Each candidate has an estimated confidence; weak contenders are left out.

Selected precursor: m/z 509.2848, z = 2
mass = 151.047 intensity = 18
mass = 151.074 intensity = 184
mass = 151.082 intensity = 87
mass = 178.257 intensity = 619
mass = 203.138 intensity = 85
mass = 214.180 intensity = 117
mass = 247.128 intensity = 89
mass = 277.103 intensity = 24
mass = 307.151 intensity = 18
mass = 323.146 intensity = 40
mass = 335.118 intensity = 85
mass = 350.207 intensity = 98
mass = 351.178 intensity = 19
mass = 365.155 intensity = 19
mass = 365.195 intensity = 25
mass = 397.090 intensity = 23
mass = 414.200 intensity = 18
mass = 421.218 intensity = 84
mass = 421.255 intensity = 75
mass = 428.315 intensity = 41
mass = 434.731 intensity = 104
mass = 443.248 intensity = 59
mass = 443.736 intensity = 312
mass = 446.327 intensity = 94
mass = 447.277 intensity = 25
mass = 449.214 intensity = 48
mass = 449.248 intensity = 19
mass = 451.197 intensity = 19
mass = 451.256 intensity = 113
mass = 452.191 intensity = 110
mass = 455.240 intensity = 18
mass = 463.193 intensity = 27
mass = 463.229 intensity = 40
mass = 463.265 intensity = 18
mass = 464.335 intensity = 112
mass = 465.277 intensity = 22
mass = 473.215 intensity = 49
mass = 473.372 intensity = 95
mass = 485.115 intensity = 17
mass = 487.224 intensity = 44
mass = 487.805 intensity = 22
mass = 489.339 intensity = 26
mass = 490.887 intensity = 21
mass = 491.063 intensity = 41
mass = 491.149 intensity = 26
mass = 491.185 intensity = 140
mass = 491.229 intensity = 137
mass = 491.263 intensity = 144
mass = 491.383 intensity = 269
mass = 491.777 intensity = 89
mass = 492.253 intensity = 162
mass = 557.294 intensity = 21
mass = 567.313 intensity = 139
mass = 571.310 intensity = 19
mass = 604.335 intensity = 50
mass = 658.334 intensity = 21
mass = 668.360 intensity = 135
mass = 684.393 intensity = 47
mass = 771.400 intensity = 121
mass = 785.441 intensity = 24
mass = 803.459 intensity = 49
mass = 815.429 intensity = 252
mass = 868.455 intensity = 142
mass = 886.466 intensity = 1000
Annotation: 886.466 -> b8; 815.429 -> b7; 868.455 -> b8-H2O; 567.313 -> b5; 668.360 -> b6; 451.256 -> y4; 350.207 -> y3; 203.138 -> y2
Leading candidate: EPVQLTFAL
Probability correct: 99%
Mods: none
Formula: C48H76N10O14
Cleavages seen: 4 of 8
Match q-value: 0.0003
Organism: Homo sapiens
Neutral mass: 1016.555 Da
Order not fixed by the main ion series: E1-L5

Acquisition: The sample comes from Homo sapiens. Sample conditions: material: brain tumor tissue; clinical group: medulloblastoma; extract: HLA class I immunoprecipitation (W6/32). Undigested sample; no protease applied. Instrument: Orbitrap Fusion Lumos, CID.